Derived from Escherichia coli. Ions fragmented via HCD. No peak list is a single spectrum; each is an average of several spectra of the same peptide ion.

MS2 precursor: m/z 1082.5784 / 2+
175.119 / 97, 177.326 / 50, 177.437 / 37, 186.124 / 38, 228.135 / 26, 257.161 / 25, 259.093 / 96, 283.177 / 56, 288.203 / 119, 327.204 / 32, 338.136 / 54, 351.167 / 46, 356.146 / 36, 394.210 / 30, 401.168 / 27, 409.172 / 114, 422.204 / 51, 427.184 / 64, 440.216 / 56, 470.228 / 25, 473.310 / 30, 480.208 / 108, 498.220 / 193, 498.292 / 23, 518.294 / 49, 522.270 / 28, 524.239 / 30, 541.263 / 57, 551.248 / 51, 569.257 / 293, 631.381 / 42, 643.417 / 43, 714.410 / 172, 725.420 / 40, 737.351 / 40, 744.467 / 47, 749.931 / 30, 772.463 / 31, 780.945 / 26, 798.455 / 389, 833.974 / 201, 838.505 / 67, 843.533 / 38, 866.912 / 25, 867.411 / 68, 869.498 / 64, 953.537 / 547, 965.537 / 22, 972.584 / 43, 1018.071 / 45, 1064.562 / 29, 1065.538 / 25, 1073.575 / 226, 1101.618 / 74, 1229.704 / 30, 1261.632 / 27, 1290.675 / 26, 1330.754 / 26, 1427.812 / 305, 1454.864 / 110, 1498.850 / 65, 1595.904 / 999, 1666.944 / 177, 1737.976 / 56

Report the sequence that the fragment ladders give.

The precursor, m/z 1082.5784 with charge state 2+, has neutral mass 2163.142 Da.

From the C-terminus, the y series, with water plus one proton (19.018) as its origin:
y1 175.119: +156.101 = R
y2 288.203: +113.084 = L/I
y4 518.294: +230.091 = a gap consistent with E + T, or M + V
y5 631.381: +113.087 = L/I
y6 744.467: +113.086 = L/I
y7 843.533: +99.066 = V
y9 1101.618: +258.085 = perhaps E + E
y10 1229.704: +128.086 = K
y11 1330.754: +101.050 = T
y12 1427.812: +97.058 = P
y13 1498.850: +71.038 = A
y14 1595.904: +97.054 = P
y15 1666.944: +71.040 = A
y16 1737.976: +71.032 = A
Going from the last y ion to the whole peptide (MH+): 426.17 = an unread stretch

b ladder, starting at 1.007 for a proton, read from the N-terminus:
b2 259.093: +258.086 = perhaps E + E
b3 356.146: +97.053 = P
b4 427.184: +71.038 = A
b5 498.220: +71.036 = A
b6 569.257: +71.037 = A
b8 737.351: +168.094 = a gap consistent with A + P

Putting the steps together: {258.086}PAAAPAPTK{258.085}VLL{230.091}LR. This is not a full sequence. L stands for leucine or isoleucine, which have the same mass.

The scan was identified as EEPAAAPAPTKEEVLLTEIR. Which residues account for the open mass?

258.086: EE, 258.085 by calculation
258.085: EE, 258.085 by calculation
230.091: TE, 230.090 by calculation
Calculated mass 2163.142 Da; observed 2163.142 Da.

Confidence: 0.99
Peak identities: y1 (175.119); b2 (259.093); y2 (288.203); int. PTK (327.204); b3-H2O (338.136); b3 (356.146); b4-H2O (409.172); b4 (427.184); a5 (470.228); b5-H2O (480.208); b5 (498.220); y4 (518.294); a6 (541.263); b6-H2O (551.248); b6 (569.257); y5 (631.381); y12++ (714.410); b8 (737.351); y6 (744.467); y13++ (749.931); y14++ (798.455); y15++ (833.974); y7 (843.533); y16++ (869.498); y18++ (953.537); precursor-H2O++ (1073.575); y9 (1101.618); y10 (1229.704); y11 (1330.754); y12 (1427.812); y13 (1498.850); y14 (1595.904); y15 (1666.944); y16 (1737.976)